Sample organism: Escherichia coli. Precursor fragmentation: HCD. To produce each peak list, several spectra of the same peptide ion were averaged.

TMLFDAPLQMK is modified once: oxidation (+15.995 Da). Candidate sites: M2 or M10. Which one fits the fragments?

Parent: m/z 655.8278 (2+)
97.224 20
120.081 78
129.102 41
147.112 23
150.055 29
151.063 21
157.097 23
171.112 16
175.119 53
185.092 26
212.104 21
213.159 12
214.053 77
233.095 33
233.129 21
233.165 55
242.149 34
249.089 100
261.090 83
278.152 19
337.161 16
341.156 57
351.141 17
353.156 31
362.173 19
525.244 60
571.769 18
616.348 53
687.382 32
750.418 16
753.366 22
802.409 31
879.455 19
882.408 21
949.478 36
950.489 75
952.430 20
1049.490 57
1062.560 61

It is M2, and not M10, that fits b2 at 249.089, y5 at 616.348 and y9 at 1062.560. Answer: M2 (TM(ox)LFDAPLQMK).

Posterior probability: 99%
Assigned peaks:
- 249.089: b2
- 120.081: F immonium
- 1062.560: y9
- 616.348: y5
- 129.102: y1-H2O
- 949.478: y8
- 687.382: y6
- 802.409: y7
- 185.092: b2-CH4SO
- 147.112: y1
- 362.173: b3
- 278.152: y2